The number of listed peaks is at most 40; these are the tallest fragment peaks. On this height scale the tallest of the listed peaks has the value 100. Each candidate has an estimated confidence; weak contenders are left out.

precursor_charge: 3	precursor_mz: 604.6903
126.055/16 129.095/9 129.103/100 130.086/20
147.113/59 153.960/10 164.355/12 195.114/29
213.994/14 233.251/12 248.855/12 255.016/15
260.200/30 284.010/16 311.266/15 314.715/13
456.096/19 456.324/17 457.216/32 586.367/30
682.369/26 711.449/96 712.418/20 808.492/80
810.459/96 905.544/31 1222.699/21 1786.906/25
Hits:
* EGNRPKKPPPPSAPVIK | 99%
Chemical formula: C82H138N24O22; Theoretical neutral mass: 1811.0418 Da; Share of listed intensity explained: 70%; Backbone bonds with an ion: 9 of 16; Order taken from the database: E1-R4, P5-K6, P11-A13, P14-V15
Labelled peaks: y(1) (147.11); y(2) (260.20); y(4) (456.32); y(7) (711.45); y(8) (808.49); y(9) (905.54); b(4) (457.22); b(6) (682.37); b(7) (810.46); y(1)-H2O (129.10); y(1)-NH3 (130.09); internal PP (195.11)

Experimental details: Taxon: Homo sapiens. The protein sample was treated with trypsin for digestion. The technique used to fragment the peptides was HCD.